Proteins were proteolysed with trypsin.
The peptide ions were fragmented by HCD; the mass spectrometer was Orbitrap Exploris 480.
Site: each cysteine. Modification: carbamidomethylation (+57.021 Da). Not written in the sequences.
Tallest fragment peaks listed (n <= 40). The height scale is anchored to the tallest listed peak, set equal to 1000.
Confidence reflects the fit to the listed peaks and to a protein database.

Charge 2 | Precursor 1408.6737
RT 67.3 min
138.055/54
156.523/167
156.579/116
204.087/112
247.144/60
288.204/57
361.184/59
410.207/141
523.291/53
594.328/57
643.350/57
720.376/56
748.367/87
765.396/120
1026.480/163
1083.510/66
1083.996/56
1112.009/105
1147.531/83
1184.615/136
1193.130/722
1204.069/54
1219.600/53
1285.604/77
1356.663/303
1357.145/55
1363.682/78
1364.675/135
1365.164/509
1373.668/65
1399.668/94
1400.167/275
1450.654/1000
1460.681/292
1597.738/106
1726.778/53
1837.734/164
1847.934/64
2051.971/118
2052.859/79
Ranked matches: {"VFYLAGNPDIEHPETMQQQQQQKS": "highly likely"}
Theoretical neutral mass: 2815.3235 Da; Error: +3.3 ppm; Explained intensity: 37%; Neutral mass: 2815.333 Da; Peptide ends: one end was not made by the enzyme; Residues the ladder does not order: V1-F2, P8-I10, P13-S24
Matched peaks: 1356.66 [b12], 1460.68 [y12], 1400.17 [precursor-NH3²⁺], 1026.48 [y17²⁺], 410.21 [b3], 765.40 [b7], 1597.74 [y13], 1112.01 [y19²⁺], 1399.67 [precursor-H2O²⁺], 748.37 [b7-NH3], 1147.53 [y20²⁺], 1285.60 [y22²⁺], 1083.51 [y18²⁺], 247.14 [b2], 594.33 [b5], 1204.07 [y21²⁺], 523.29 [b4], 1726.78 [y14], 1219.60 [b11]